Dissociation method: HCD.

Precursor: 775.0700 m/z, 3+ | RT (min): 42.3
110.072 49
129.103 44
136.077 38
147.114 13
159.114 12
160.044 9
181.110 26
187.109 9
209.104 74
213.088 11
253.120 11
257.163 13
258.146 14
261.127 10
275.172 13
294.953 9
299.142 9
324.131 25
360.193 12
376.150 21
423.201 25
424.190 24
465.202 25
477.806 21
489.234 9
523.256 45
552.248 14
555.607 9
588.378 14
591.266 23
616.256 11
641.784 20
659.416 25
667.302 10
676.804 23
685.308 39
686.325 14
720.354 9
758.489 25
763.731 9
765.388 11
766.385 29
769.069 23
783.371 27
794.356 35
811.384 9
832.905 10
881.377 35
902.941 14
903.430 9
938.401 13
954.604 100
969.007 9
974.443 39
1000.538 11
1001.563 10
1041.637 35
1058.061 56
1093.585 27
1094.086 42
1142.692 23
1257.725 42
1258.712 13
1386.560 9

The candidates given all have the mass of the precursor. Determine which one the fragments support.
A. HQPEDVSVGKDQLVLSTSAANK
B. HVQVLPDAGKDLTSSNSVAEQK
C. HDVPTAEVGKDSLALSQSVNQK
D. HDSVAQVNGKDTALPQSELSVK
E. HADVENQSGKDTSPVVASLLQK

Final answer: E, HADVENQSGKDTSPVVASLLQK. Number of matched b and y ions: 2 for A, 3 for B, 3 for C, 2 for D and 25 for E.

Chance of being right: 99%
Marked peaks: 110.072 [imm(H)]; 129.103 [y1-H2O]; 147.114 [y1]; 181.110 [a2]; 209.104 [b2]; 257.163 [y2-H2O]; 258.146 [y2-NH3]; 275.172 [y2]; 324.131 [b3]; 423.201 [b4]; 477.806 [y9 2+]; 552.248 [b5]; 588.378 [y5]; 591.266 [b11 2+]; 641.784 [b12 2+]; 659.416 [y6]; 676.804 [b13-NH3 2+]; 685.308 [b13 2+]; 758.489 [y7]; 769.069 [prec-H2O 3+]; 783.371 [b15 2+]; 794.356 [b7]; 832.905 [b16 2+]; 881.377 [b8]; 902.941 [b18-H2O 2+]; 903.430 [b18-NH3 2+]; 938.401 [b9]; 954.604 [y9]; 1000.538 [y19 2+]; 1041.637 [y10]; 1058.061 [y20 2+]; 1093.585 [y21 2+]; 1094.086 [y21 2+ isotope]; 1142.692 [y11]; 1257.725 [y12]